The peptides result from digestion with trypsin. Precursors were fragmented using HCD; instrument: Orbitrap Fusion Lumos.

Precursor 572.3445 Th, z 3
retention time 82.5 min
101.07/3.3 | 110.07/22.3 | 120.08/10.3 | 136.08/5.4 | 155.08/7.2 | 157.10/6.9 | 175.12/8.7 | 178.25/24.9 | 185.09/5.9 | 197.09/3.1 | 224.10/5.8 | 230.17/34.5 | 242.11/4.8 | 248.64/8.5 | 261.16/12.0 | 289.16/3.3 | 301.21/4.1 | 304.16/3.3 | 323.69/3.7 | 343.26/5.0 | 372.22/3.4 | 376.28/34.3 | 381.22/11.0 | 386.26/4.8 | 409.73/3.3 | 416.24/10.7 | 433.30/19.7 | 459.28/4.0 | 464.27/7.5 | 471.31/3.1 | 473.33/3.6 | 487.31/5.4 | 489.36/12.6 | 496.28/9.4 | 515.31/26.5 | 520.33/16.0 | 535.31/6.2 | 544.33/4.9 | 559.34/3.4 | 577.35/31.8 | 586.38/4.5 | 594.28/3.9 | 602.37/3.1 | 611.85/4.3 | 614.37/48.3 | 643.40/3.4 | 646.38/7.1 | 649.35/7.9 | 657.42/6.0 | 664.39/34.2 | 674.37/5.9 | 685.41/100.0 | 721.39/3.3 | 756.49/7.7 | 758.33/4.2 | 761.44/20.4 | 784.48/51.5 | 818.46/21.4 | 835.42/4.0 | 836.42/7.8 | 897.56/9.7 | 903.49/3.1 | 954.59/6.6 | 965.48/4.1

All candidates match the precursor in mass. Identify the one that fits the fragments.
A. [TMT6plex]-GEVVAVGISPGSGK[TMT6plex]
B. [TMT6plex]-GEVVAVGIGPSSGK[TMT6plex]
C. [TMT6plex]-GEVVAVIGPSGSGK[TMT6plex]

The answer is C, [TMT6plex]-GEVVAVIGPSGSGK[TMT6plex].

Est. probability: 99%
Assigned peaks:
155.08: GP internal
157.10: PS-28 internal
185.09: PS internal
224.10: GPS-18 internal
230.17: cleaved tag
242.11: GPS internal
323.69: y5-18(2+)
372.22: y6-18(2+)
376.28: y1
381.22: y6(2+)
409.73: y7(2+)
416.24: b2
433.30: y2
487.31: a3
515.31: b3
520.33: y3
559.34: y4-18
577.35: y4
586.38: a4
614.37: b4
646.38: y5-18
657.42: a5
664.39: y5
685.41: b5
756.49: a6
761.44: y6
784.48: b6
818.46: y7
897.56: b7
954.59: b8